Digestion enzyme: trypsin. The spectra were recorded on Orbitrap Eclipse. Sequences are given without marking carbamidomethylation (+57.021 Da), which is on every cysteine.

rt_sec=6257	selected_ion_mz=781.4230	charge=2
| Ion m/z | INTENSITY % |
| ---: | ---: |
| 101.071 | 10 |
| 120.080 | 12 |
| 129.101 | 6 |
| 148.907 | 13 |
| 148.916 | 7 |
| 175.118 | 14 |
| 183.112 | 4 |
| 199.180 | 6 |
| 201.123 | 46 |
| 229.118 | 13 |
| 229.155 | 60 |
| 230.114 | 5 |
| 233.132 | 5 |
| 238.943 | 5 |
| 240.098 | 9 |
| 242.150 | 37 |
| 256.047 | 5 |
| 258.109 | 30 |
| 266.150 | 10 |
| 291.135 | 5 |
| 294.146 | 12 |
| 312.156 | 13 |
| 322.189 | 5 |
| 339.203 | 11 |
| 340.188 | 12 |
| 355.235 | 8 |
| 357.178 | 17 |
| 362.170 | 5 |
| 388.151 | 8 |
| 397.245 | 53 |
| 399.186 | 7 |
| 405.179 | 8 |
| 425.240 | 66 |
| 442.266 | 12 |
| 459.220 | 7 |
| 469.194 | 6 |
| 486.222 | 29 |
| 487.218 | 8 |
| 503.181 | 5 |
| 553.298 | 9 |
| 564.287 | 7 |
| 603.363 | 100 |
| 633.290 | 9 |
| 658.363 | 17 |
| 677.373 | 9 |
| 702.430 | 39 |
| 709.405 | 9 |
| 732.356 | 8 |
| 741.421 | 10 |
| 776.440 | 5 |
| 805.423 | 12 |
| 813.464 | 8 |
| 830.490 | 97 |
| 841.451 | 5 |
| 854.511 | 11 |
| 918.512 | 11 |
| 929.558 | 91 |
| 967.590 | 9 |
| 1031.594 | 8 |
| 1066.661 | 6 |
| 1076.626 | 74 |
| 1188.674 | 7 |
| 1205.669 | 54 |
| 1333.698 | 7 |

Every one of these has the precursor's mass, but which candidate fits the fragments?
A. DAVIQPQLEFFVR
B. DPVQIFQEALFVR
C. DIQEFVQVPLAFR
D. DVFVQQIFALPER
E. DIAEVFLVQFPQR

Result: C, DIQEFVQVPLAFR. Per candidate, the matched b and y ions number 1 for A, 3 for B, 13 for C, 2 for D and 2 for E.

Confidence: 99%
Assignments: imm(Q) (101.071) | imm(F) (120.080) | y_1 (175.118) | a_2 (201.123) | b_2 (229.118) | int. QE-CO (230.114) | int. QE-H2O (240.098) | int. IQ (242.150) | int. QE (258.109) | y_2 (322.189) | b_3 (357.178) | int. QEF (405.179) | b_4-NH3 (469.194) | b_4 (486.222) | y_5 (603.363) | b_5 (633.290) | y_11-H2O^2 (658.363) | y_6 (702.430) | b_6 (732.356) | y_7-NH3 (813.464) | y_7 (830.490) | y_8 (929.558) | y_9 (1076.626) | y_10 (1205.669)